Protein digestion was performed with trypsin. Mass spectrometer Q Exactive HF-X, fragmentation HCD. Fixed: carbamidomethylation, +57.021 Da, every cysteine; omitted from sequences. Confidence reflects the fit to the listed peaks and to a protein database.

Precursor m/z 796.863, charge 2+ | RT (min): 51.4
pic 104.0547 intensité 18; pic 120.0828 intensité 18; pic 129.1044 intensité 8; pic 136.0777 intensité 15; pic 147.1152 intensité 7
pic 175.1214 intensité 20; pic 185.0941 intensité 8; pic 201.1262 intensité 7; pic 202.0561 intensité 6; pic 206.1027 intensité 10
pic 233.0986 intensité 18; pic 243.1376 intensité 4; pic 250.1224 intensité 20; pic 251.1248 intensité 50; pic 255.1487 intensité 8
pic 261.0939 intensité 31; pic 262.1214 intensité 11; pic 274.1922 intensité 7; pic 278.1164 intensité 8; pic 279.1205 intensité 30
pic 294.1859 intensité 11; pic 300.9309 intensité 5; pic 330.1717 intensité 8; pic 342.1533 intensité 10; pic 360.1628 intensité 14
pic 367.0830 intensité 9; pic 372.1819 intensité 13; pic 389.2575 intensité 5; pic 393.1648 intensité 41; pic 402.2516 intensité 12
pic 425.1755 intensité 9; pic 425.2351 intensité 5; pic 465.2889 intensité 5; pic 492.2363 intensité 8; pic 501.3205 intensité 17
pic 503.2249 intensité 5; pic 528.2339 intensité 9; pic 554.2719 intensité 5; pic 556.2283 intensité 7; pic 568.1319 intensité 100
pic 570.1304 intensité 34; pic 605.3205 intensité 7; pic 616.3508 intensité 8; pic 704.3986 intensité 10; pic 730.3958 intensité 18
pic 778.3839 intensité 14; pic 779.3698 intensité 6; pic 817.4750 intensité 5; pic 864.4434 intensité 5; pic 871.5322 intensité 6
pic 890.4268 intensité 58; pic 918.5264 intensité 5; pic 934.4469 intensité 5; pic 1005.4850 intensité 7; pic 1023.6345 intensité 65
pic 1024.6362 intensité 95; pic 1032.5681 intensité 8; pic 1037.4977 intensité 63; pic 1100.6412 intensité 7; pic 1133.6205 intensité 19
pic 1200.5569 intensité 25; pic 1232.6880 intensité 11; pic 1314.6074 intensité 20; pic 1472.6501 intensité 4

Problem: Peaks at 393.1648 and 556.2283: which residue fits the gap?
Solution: Delta = 163.0635; match: tyrosine (Y) (residue mass 163.0633).

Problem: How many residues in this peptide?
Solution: The peptide is 12 residues long.

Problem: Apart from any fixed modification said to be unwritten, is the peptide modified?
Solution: None.

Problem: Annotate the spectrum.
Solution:
y1 +R: 175.12
y2 +V: 274.19
y3 +Q: 402.25
y4 +V: 501.32
y5 +D: 616.35
y6 +N: 730.40
y7 +C: 890.43
y8 +F: 1037.50
y9 +Y: 1200.56
y10 +N: 1314.61
b2 +MF: 279.12
b3 +N: 393.16
b4 +Y: 556.23
a2: 251.12
a4: 528.23
M immonium: 104.05
F immonium: 120.08
Y immonium: 136.08

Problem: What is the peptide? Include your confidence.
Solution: MFNYFCNDVQVR - 0.99
Probably mixed in: EMVVTNTIVLTEDK [z=2] - y1 147.12, b2 261.09, b3 360.16, y4 492.24, y5 605.32, y7 817.48, y8 918.53, y9 1032.57, y10 1133.62, y11 1232.69